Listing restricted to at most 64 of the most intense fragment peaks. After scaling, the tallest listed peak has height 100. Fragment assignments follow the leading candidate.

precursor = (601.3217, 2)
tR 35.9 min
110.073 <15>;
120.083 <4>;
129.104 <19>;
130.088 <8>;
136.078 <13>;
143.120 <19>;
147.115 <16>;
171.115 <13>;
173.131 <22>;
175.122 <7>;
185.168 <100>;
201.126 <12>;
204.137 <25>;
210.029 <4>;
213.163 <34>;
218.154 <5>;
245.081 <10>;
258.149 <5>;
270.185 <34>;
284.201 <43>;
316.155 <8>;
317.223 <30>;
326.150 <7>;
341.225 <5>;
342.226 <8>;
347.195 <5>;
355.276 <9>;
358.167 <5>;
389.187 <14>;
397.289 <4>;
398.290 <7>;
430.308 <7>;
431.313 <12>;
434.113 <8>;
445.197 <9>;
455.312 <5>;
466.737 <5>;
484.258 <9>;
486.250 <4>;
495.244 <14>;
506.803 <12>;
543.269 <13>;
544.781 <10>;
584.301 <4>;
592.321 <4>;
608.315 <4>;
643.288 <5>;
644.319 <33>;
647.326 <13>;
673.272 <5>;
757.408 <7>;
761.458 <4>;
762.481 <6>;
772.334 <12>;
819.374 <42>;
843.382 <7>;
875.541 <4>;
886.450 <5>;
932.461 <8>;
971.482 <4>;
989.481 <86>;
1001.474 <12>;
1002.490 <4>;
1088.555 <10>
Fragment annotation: y1 = 147.115 | y2 = 218.154 | y3 = 347.195 | y4 = 484.258 | y5 = 647.326 | y7 = 819.374 | y8 = 932.461 | y8^2 = 466.737 | y9 = 989.481 | y9^2 = 495.244 | y10 = 1088.555 | y10^2 = 544.781 | b2 = 213.163 | b3 = 270.185 | y1-H2O = 129.104 | y1-NH3 = 130.088 | y2-NH3 = 201.126 | a2 = 185.168 | p-H2O^2 = 592.321 | int(GI-CO) = 143.120 | int(GI) = 171.115 | imm. H = 110.073 | imm. Y = 136.078
Rank 1: IVGIGDYHEAK
Reliability: 99%
Intensity explained: 55%
Bond coverage: 9 of 10
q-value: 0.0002
Precursor neutral mass: 1200.629 Da
Order not fixed by the main ion series: G5-D6

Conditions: Experimental condition: material: bacterial cells; medium: meat simulation medium; time: exponential growth phase. The protein sample was treated with trypsin for digestion. The fragmentation method was HCD, and the measurements were made on Q Exactive HF-X.